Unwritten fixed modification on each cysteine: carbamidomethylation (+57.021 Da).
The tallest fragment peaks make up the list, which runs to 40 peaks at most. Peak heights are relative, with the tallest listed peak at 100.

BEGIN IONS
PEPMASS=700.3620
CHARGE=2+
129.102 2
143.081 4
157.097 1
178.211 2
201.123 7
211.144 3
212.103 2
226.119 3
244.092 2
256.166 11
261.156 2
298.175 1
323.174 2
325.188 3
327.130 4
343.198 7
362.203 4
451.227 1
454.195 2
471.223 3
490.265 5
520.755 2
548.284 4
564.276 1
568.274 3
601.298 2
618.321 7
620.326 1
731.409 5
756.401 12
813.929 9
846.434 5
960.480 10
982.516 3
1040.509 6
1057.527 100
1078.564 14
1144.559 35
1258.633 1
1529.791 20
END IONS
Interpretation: AALSPNDIQQTNK (0.99)
PTMs: none; Elemental formula: C58H98N18O22; Calculated monoisotopic mass: 1398.7103 Da; Precursor mass error: -0.6 ppm; Share of listed intensity explained: 74%; Backbone bonds with an ion: 10 of 12; Observed mass: 1398.709 Da; Order taken from the database: N12-K13
Assigned peaks:
y1-H2O: 129.102
b2: 143.081
internal LS: 201.123
internal PN: 212.103
b3: 256.166
y2: 261.156
internal LSP: 298.175
b4-H2O: 325.188
internal PND: 327.130
b4: 343.198
y3: 362.203
internal NDIQ: 471.223
y4: 490.265
y9-NH3²⁺: 520.755
internal PNDIQ: 568.274
y5-NH3: 601.298
y5: 618.321
y11-H2O²⁺: 620.326
y6: 731.409
y7: 846.434
y8: 960.480
y9-NH3: 1040.509
y9: 1057.527
y10: 1144.559

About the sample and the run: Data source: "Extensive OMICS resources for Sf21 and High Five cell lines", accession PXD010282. The study covers Spodoptera frugiperda and Trichoplusia ni. Experimental condition: strain: High Five; material: cells; extract: tryptic peptides, high pH reversed-phase prefractionated; method: MaxQuant Andromeda peak list, HCD FTMS. Proteins were proteolysed with trypsin. These are deconvoluted peaks, so an ion of higher charge, the precursor included, can appear at its 1+ m/z.